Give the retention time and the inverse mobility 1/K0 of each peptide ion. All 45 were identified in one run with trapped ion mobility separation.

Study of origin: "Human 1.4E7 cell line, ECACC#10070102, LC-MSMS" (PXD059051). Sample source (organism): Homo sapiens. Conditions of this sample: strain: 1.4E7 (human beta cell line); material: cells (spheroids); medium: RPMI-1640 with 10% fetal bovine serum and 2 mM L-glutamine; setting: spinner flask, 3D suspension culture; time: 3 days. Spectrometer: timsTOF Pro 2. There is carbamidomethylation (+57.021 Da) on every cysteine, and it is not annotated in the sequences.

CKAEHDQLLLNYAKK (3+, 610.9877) RT 15.5 min; 1/K0 = 0.870
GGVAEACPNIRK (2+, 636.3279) RT 9.2 min; 1/K0 = 0.907
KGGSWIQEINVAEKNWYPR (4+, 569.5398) RT 35.0 min; 1/K0 = 0.815
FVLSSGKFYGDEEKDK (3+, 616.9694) RT 20.4 min; 1/K0 = 0.872
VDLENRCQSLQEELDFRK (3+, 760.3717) RT 27.3 min; 1/K0 = 0.966
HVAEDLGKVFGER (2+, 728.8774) RT 22.4 min; 1/K0 = 1.015
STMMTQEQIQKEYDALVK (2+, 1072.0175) RT 33.8 min; 1/K0 = 1.240
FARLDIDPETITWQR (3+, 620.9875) RT 34.6 min; 1/K0 = 0.805
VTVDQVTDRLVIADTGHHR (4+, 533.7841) RT 26.0 min; 1/K0 = 0.777
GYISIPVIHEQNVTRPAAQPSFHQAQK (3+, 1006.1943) RT 26.9 min; 1/K0 = 1.124
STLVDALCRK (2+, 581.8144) RT 21.0 min; 1/K0 = 0.908
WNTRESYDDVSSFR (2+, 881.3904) RT 22.6 min; 1/K0 = 1.070
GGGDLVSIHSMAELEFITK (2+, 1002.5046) RT 38.4 min; 1/K0 = 1.198
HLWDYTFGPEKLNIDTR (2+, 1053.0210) RT 33.9 min; 1/K0 = 1.189
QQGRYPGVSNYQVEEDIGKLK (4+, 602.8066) RT 27.0 min; 1/K0 = 0.909
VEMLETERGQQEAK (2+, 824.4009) RT 11.4 min; 1/K0 = 1.038
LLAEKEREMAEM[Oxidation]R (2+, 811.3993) RT 11.9 min; 1/K0 = 1.055
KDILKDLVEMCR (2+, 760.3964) RT 31.4 min; 1/K0 = 1.002
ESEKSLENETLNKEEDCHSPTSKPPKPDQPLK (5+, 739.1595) RT 13.6 min; 1/K0 = 0.956
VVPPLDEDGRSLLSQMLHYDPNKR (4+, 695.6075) RT 39.1 min; 1/K0 = 0.896
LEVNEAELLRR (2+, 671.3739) RT 25.1 min; 1/K0 = 0.980
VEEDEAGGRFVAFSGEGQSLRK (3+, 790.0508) RT 22.1 min; 1/K0 = 1.033
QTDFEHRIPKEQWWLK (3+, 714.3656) RT 28.3 min; 1/K0 = 0.927
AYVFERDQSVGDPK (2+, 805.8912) RT 16.5 min; 1/K0 = 1.055
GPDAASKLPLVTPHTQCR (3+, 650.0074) RT 19.2 min; 1/K0 = 0.909
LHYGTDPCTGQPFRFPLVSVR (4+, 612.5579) RT 34.2 min; 1/K0 = 0.915
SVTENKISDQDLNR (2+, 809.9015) RT 11.6 min; 1/K0 = 1.020
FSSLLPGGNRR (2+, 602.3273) RT 18.5 min; 1/K0 = 0.921
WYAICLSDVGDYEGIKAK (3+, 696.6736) RT 35.4 min; 1/K0 = 0.938
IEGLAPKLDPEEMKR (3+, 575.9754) RT 22.3 min; 1/K0 = 0.860
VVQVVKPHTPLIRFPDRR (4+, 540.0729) RT 21.6 min; 1/K0 = 0.869
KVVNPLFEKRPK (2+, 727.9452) RT 12.2 min; 1/K0 = 0.973
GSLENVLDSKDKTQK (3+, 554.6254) RT 15.3 min; 1/K0 = 0.788
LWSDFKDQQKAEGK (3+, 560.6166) RT 14.8 min; 1/K0 = 0.825
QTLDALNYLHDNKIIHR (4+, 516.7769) RT 29.3 min; 1/K0 = 0.774
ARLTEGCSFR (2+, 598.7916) RT 10.9 min; 1/K0 = 0.900
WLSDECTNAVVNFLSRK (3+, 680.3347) RT 38.6 min; 1/K0 = 0.899
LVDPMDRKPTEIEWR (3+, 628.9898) RT 25.7 min; 1/K0 = 0.844
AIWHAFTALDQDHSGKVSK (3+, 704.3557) RT 24.7 min; 1/K0 = 0.908
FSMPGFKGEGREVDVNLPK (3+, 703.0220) RT 30.0 min; 1/K0 = 0.955
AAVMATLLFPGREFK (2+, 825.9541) RT 37.0 min; 1/K0 = 1.129
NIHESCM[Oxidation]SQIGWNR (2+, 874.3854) RT 14.9 min; 1/K0 = 1.050
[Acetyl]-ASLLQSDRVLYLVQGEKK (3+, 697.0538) RT 38.3 min; 1/K0 = 0.945
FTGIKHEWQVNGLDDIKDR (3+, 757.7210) RT 24.9 min; 1/K0 = 0.996
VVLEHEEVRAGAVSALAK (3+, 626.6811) RT 20.1 min; 1/K0 = 0.884